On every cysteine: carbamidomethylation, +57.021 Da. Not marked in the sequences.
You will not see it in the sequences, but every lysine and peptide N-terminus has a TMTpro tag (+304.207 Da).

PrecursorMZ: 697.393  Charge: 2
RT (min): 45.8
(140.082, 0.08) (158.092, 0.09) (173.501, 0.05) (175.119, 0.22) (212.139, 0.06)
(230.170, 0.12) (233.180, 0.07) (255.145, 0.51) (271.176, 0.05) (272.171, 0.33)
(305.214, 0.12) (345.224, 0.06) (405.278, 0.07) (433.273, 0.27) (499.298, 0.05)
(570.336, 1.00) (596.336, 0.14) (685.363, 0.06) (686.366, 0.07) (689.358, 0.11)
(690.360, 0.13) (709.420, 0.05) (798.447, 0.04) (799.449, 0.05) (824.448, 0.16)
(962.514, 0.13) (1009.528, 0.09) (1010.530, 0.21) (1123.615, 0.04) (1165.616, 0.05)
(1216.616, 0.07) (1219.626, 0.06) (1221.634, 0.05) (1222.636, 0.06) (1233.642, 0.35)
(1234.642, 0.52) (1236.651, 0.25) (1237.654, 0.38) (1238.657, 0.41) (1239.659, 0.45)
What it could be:
* HGPLDPVAQR: 0.90
Bond coverage: 5 of 9
Taxon: Rattus norvegicus
Stretches of unproven order: H1-G2, P6-Q9
Identified fragments:
570.336 → y5
175.119 → y1
824.448 → b5
596.336 → b3
305.214 → whole tag
158.092 → y1-NH3
685.363 → y6
709.420 → b4
499.298 → b2
798.447 → y7

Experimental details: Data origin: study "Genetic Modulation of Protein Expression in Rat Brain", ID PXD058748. Origin (species): Rattus norvegicus. Sample details: material: whole brain. Proteolysis: trypsin. Instrument: Orbitrap Fusion (fragmentation by HCD).